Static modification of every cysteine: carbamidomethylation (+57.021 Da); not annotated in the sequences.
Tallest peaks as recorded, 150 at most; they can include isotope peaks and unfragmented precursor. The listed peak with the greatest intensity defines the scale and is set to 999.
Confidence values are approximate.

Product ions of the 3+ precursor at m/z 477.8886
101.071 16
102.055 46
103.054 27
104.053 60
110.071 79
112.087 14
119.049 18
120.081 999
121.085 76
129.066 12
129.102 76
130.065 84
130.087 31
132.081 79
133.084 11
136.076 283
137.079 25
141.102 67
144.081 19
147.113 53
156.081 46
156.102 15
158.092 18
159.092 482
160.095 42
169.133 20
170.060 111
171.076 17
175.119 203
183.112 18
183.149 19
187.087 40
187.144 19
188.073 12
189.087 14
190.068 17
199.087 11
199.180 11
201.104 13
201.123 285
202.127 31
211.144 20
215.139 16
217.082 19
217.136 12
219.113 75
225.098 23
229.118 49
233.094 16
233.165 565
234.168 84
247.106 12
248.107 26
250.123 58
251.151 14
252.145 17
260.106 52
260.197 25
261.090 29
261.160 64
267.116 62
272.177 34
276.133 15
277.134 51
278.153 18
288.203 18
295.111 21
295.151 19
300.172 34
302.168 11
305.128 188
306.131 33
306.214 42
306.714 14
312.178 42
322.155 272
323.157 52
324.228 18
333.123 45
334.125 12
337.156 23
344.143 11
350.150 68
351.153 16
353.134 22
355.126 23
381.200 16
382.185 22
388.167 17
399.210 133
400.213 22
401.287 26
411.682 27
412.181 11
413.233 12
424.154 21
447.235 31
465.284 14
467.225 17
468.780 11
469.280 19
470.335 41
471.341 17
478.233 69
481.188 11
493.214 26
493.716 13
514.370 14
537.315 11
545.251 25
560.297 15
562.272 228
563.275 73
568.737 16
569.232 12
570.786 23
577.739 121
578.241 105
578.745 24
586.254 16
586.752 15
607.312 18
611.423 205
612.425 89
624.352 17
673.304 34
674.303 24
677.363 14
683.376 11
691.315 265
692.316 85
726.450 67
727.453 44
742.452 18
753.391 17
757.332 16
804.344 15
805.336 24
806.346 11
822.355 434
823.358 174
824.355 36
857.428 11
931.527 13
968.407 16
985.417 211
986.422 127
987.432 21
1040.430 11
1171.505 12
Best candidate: FIWYMEYSHR
How sure: very high
Molecular formula: C69H90N16O16S | Theoretical neutral mass: 1430.6441 Da | Intensity explained: 67% | Backbone bonds with an ion: 8 of 9 | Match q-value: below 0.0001 | Measured neutral mass: 1430.644 Da | Residues the ladder does not order: F1-I2
Peak identities:
y1 175.12
y2 312.18
y3 399.21
y4 562.27
y5 691.32
y6 822.36
y6++ 411.68
y7 985.42
y7++ 493.21
y8 1171.51
y8++ 586.25
b2 261.16
b3 447.24
y1-NH3 158.09
y2-NH3 295.15
y3-H2O 381.20
y3-NH3 382.19
y4-NH3 545.25
y5-H2O 673.30
y5-H2O++ 337.16
y6-H2O 804.34
y6-NH3 805.34
y8-NH3++ 577.74
a2 233.17
internal-SH 225.10
internal-ME-CO 233.09
internal-ME 261.09
internal-YM-CO 267.12
internal-IW-CO 272.18
internal-YM 295.11
internal-IW 300.17
internal-WY-CO 322.16
internal-WY 350.15
internal-YME 424.15
internal-WYM 481.19
imm E 102.06
imm M 104.05
imm H 110.07
imm R-NH3 112.09
imm F 120.08
imm Y 136.08
imm W 159.09
imm F M+1 121.09
imm Y M+1 137.08
imm W M+1 160.10
a2 M+1 234.17
internal-WY-CO M+1 323.16
internal-WY M+1 351.15
y3 M+1 400.21
y6++ M+1 412.18
y7++ M+1 493.72
y4 M+1 563.28
y8-NH3++ M+1 578.24
y8-NH3++ M+2 578.75
y8++ M+1 586.75
y5-H2O M+1 674.30
y5 M+1 692.32
y6-NH3 M+1 806.35
y6 M+1 823.36
y6 M+2 824.36
y7 M+1 986.42
y7 M+2 987.43

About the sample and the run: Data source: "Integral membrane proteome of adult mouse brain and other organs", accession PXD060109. Sample organism: Mus musculus. Recorded for this sample: genotype: wild type; material: kidney; extract: integral membrane fraction (carbonate-extracted); time: adult. Protease used: trypsin.